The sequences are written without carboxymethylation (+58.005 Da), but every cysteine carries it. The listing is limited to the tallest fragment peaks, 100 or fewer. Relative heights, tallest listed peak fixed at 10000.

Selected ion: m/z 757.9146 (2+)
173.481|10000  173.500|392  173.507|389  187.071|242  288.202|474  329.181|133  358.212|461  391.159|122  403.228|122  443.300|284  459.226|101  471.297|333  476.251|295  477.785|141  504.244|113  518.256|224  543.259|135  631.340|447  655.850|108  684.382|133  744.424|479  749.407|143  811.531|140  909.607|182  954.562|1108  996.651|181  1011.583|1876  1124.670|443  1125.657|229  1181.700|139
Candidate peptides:
1. FGQ[+0.9840]GLGPILLDDLR | 95%
Formula: C69H111N17O21
Precursor error: +0.4 ppm
Matched intensity: 33%
Backbone bonds with an ion: 10 of 13
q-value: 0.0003
Precursor neutral mass: 1513.815 Da
Peak identities: y9 at 1011.583, y8 at 954.562, y6 at 744.424, y2 at 288.202, y5 at 631.340, y10 at 1124.670, a5 at 476.251, y4 at 518.256, prec-NH3^2 at 749.407, y8^2 at 477.785, y11 at 1181.700, b6-H2O at 543.259, y13^2 at 684.382, b4 at 391.159, y3 at 403.228, b5 at 504.244

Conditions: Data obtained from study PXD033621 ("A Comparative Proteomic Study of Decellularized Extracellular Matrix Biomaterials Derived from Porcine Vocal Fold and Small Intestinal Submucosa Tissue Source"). Organism: Sus scrofa. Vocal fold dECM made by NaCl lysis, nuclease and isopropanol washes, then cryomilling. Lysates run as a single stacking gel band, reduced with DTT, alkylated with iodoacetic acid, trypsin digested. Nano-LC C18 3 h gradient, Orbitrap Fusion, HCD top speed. Recorded for this sample: material: vocal fold; treatment: decellularized. Proteins were cut into peptides with trypsin. The mass spectrometer used for acquisition was Orbitrap Fusion.